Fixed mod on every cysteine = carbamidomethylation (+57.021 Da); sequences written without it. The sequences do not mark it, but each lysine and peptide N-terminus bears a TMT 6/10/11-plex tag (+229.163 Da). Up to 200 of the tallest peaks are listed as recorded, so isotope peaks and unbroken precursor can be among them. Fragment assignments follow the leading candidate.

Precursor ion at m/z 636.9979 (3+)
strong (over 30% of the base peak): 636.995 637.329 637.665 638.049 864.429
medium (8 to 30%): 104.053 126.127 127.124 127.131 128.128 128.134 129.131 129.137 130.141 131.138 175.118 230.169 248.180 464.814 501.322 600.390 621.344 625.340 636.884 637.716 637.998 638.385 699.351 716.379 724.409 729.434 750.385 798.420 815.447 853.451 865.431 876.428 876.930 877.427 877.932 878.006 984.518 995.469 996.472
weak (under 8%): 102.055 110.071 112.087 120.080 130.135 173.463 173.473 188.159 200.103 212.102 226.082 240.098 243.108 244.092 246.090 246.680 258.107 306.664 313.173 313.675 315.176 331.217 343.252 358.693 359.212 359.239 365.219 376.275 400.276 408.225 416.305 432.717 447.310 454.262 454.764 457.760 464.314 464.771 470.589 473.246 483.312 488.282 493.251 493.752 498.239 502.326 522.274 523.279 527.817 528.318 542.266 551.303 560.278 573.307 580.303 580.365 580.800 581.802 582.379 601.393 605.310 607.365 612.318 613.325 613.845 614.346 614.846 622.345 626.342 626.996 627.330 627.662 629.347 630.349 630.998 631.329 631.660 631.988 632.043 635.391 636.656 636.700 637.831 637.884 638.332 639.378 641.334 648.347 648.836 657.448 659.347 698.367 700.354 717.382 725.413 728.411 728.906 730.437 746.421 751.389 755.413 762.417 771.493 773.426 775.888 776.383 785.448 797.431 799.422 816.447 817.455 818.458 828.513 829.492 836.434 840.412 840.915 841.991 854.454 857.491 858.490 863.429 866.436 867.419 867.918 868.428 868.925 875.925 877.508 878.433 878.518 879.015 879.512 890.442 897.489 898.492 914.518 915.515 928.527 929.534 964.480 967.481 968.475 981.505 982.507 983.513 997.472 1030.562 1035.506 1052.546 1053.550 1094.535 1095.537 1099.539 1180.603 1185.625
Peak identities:
ion	m/z
immonium E	102.055
immonium M	104.053
immonium R-NH3	112.087
tag reporter	126.127
tag reporter	127.124
tag reporter	127.131
tag reporter	128.128
tag reporter	128.134
tag reporter	129.131
tag reporter	129.137
tag reporter	130.135
tag reporter	130.141
tag reporter	131.138
y1	175.118
tag ion	230.169
y5-NH3++	306.664
y5++	315.176
y2	331.217
y6++	358.693
b1	359.212
y7++	408.225
y8++	457.760
b2	522.274
b2 isotope	523.279
y10++	580.303
y10++ isotope	580.800
y5-NH3	612.318
y5-NH3 isotope	613.325
b3	621.344
b3 isotope	622.345
y5	629.347
y5 isotope	630.349
p-H2O+++	630.998
p-H2O+++ isotope	631.329
p-H2O+++ 2nd isotope	631.660
p+++	636.995
p+++ isotope	637.329
p+++ 2nd isotope	637.665
y6-H2O	698.367
y6-NH3	699.351
y6-NH3 isotope	700.354
y6	716.379
y6 isotope	717.382
b4	750.385
b4 isotope	751.389
y13++	775.888
y13++ isotope	776.383
y7-H2O	797.431
y7-NH3	798.420
y7-NH3 isotope	799.422
y7	815.447
y7 isotope	816.447
y7 2nd isotope	817.455
y7 3rd isotope	818.458
a5	836.434
b5	864.429
b5 isotope	865.431
b5 2nd isotope	866.436
y8-NH3	897.489
y8-NH3 isotope	898.492
y8	914.518
y8 isotope	915.515
b6	995.469
b6 isotope	996.472
b6 2nd isotope	997.472
b7	1094.535
b7 isotope	1095.537
Potential peptides:
1) EYVENMVVSPSNRR	0.99
Modifications: only the fixed ones; Molecular formula: C78[13C]4H134N23[15N]O26S; Monoisotopic mass: 1907.9726 Da; Precursor mass error: -0.4 ppm; Share of listed intensity explained: 52%; Cleavages seen: 11 of 13; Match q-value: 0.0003; Protein match: Cellobiose dehydrogenase-like protein (CTHT_0022390, G0S434); Protein positions: 708-721; Protein's organism: Chaetomium thermophilum; Residues the ladder does not order: P10-N12

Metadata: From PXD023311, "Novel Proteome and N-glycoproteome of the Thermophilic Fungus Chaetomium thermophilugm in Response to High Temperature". Sample from Thermochaetoides thermophila. Sample conditions: strain: CGMCC 3.17990; material: mycelium; medium: CCM medium; time: 3 days growth; temperature: 30, 50 and 55 °C mixed in one TMT set; fraction: 8. The peptides come from proteins digested with trypsin. Instrument and fragmentation method: Q Exactive Plus, HCD.